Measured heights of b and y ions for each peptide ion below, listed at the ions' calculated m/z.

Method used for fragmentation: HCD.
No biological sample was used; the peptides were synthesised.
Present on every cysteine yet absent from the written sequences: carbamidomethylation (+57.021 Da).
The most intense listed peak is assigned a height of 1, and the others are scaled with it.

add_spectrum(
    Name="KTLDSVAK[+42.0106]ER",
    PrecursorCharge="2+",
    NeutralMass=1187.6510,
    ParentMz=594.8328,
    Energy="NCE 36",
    msms={175.119: (0.20, "y1"), 230.150: (0.08, "b2"), 304.162: (0.05, "y2"), 343.234: (0.03, "b3"), 458.261: (0.06, "b4"), 474.267: (0.07, "y3"), 545.304: (0.29, "y4"), 644.373: (0.18, "y5"), 731.405: (0.88, "y6"), 846.432: (0.72, "y7"), 959.516: (0.95, "y8"), 1060.563: (1.00, "y9")}
)

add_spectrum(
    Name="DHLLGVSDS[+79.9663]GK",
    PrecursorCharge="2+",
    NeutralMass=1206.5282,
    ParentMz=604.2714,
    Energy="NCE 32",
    msms={147.113: (0.08, "y1"), 204.134: (0.10, "y2"), 253.093: (1.00, "b2"), 366.177: (0.60, "b3"), 479.261: (0.08, "b4"), 573.192: (0.03, "y5"), 729.281: (0.08, "y7"), 842.366: (0.09, "y8"), 955.450: (0.04, "y9")}
)

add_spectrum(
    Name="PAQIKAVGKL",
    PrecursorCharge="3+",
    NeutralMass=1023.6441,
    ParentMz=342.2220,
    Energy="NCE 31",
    msms={132.102: (0.21, "y1"), 169.097: (0.31, "b2"), 260.197: (0.16, "y2"), 297.156: (1.00, "b3"), 305.190: (0.04, "b6^2"), 317.218: (0.30, "y3"), 410.240: (0.13, "b4"), 416.287: (0.11, "y4"), 464.303: (0.03, "y9^2"), 487.324: (0.14, "y5"), 609.372: (0.05, "b6"), 615.419: (0.13, "y6"), 708.440: (0.04, "b7"), 728.503: (0.07, "y7")}
)

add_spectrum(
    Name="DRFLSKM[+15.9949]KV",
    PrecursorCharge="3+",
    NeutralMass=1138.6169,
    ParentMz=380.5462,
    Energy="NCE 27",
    msms={118.086: (0.16, "y1"), 246.181: (0.06, "y2"), 261.159: (0.04, "y4^2"), 272.135: (0.26, "b2"), 304.675: (0.12, "y5^2"), 310.164: (0.03, "b5^2"), 361.217: (0.01, "y6^2"), 393.217: (0.21, "y3"), 419.204: (1.00, "b3"), 434.752: (0.03, "y7^2"), 447.729: (0.05, "b7^2"), 511.776: (0.33, "b8^2"), 532.288: (0.44, "b4"), 608.344: (0.29, "y5"), 619.320: (0.25, "b5"), 747.415: (0.27, "b6"), 894.450: (0.04, "b7")}
)

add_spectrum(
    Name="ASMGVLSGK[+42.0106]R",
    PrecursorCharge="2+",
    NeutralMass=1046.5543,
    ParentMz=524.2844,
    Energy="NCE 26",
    msms={159.076: (0.06, "b2"), 175.119: (0.03, "y1"), 290.117: (0.01, "b3"), 301.685: (0.01, "y5^2"), 345.224: (0.01, "y2"), 347.138: (0.15, "b4"), 351.219: (0.01, "y6^2"), 402.246: (0.21, "y3"), 445.250: (0.18, "y8^2"), 446.207: (0.15, "b5"), 488.766: (0.03, "y9^2"), 489.278: (0.56, "y4"), 559.291: (0.04, "b6"), 602.362: (1.00, "y5"), 646.323: (0.02, "b7"), 701.430: (0.17, "y6"), 758.452: (0.54, "y7"), 889.492: (0.12, "y8"), 976.524: (0.01, "y9")}
)

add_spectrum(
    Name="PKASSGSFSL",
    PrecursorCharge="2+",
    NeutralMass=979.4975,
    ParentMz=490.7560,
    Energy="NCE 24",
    msms={132.102: (0.40, "y1"), 219.134: (0.97, "y2"), 226.155: (0.16, "b2"), 297.192: (0.03, "b3"), 366.202: (0.10, "y3"), 381.693: (0.13, "b8^2"), 384.224: (0.05, "b4"), 425.209: (0.55, "b9^2"), 453.234: (0.03, "y4"), 471.256: (0.07, "b5"), 510.256: (0.03, "y5"), 528.278: (0.05, "b6"), 597.288: (0.10, "y6"), 615.310: (0.25, "b7"), 684.320: (0.10, "y7"), 755.357: (0.11, "y8"), 762.378: (1.00, "b8"), 849.410: (0.61, "b9"), 883.452: (0.08, "y9")}
)

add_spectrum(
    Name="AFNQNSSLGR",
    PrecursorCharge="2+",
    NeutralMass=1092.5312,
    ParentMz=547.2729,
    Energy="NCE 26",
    msms={175.119: (0.08, "y1"), 219.113: (0.44, "b2"), 232.140: (0.36, "y2"), 333.156: (0.16, "b3"), 345.224: (0.18, "y3"), 381.199: (0.09, "y7^2"), 432.257: (0.23, "y4"), 438.220: (0.75, "y8^2"), 461.214: (0.11, "b4"), 511.754: (0.26, "y9^2"), 519.289: (0.48, "y5"), 575.257: (0.09, "b5"), 633.331: (0.81, "y6"), 761.390: (0.53, "y7"), 875.433: (1.00, "y8")}
)

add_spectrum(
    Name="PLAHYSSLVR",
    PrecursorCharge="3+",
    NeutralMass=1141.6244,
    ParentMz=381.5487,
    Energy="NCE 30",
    msms={175.119: (0.29, "y1"), 210.124: (0.10, "b4^2"), 211.144: (0.07, "b2"), 274.187: (0.11, "y2"), 282.181: (0.08, "b3"), 291.655: (0.03, "b5^2"), 335.171: (0.04, "b6^2"), 387.271: (0.13, "y3"), 419.240: (0.32, "b4"), 431.233: (0.45, "y7^2"), 466.751: (0.12, "y8^2"), 474.303: (0.44, "y4"), 523.293: (0.11, "y9^2"), 561.336: (1.00, "y5"), 582.303: (0.02, "b5"), 724.399: (0.75, "y6"), 861.458: (0.07, "y7"), 932.495: (0.03, "y8")}
)

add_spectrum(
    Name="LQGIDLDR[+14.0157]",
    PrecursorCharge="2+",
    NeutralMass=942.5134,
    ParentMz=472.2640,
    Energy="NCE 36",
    msms={189.135: (0.54, "y1"), 242.150: (0.19, "b2"), 299.171: (0.12, "b3"), 304.162: (0.10, "y2"), 417.246: (0.50, "y3"), 532.273: (0.36, "y4"), 645.357: (0.10, "y5"), 702.378: (1.00, "y6"), 830.437: (0.05, "y7")}
)

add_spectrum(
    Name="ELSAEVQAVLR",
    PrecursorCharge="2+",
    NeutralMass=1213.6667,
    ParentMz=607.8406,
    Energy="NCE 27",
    msms={175.119: (0.09, "y1"), 243.134: (0.22, "b2"), 288.203: (0.17, "y2"), 330.166: (0.05, "b3"), 343.221: (0.03, "y6^2"), 387.271: (0.12, "y3"), 401.203: (0.03, "b4"), 407.743: (0.03, "y7^2"), 443.261: (0.03, "y8^2"), 458.309: (0.28, "y4"), 486.777: (0.05, "y9^2"), 530.246: (0.06, "b5"), 543.319: (0.02, "y10^2"), 586.367: (0.65, "y5"), 629.314: (0.02, "b6"), 685.436: (0.68, "y6"), 757.373: (0.02, "b7"), 814.478: (0.57, "y7"), 828.410: (0.02, "b8"), 885.515: (0.32, "y8"), 972.547: (1.00, "y9")}
)

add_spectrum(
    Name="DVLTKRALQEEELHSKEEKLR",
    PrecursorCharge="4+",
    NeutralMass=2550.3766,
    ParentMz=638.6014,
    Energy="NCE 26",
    msms={175.119: (0.06, "y1"), 215.103: (0.26, "b2"), 328.187: (0.03, "b3"), 445.259: (0.19, "y7^2"), 513.788: (0.06, "y8^2"), 554.965: (0.06, "b14^3"), 570.330: (0.26, "y9^2"), 583.976: (0.06, "b15^3"), 626.674: (0.16, "b16^3"), 634.852: (0.35, "y10^2"), 665.692: (0.06, "y16^3"), 674.383: (0.10, "y5"), 699.373: (0.06, "y11^2"), 706.873: (0.16, "b12^2"), 708.390: (0.16, "y17^3"), 712.703: (0.03, "b18^3"), 742.073: (0.55, "y18^3"), 763.415: (0.03, "b13^2"), 763.894: (0.10, "y12^2"), 779.768: (1.00, "y19^3"), 793.096: (0.03, "b20^3"), 802.478: (0.03, "y6"), 827.923: (0.06, "y13^2"), 831.944: (0.10, "b14^2"), 889.510: (0.03, "y7")}
)